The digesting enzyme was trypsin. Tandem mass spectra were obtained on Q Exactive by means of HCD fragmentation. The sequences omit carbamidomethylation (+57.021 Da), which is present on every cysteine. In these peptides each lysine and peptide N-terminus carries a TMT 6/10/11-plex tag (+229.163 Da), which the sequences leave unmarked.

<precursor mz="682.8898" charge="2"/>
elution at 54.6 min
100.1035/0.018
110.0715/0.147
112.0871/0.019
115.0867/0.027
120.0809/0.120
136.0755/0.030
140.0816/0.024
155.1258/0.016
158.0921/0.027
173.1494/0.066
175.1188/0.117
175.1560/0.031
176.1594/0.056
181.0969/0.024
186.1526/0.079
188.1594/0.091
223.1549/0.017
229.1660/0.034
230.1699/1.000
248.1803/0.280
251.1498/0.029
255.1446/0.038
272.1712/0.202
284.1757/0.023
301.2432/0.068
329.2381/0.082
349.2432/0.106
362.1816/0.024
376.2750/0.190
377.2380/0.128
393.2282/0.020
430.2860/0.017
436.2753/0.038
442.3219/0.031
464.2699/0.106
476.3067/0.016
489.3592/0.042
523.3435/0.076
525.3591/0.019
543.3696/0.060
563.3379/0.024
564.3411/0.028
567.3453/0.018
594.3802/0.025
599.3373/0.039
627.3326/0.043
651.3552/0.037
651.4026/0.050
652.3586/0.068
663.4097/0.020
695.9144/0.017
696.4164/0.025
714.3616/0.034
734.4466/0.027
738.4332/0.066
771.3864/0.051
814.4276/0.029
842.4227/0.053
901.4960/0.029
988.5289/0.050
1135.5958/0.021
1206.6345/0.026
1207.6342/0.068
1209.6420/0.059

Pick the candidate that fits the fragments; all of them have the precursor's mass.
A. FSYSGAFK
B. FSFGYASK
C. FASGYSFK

Best fit: A

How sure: fairly confident
Fragment assignments:
120.0809	Imm-F
136.0755	Imm-Y
230.1699	cleaved tag
349.2432	a1+
376.2750	y1+
377.2380	b1+
436.2753	a2+
464.2699	b2+
523.3435	y2+
594.3802	y3+
599.3373	a3+
627.3326	b3+
651.4026	y4+
714.3616	b4+
738.4332	y5+
771.3864	b5+
814.4276	a6+
842.4227	b6+
901.4960	y6+
988.5289	y7+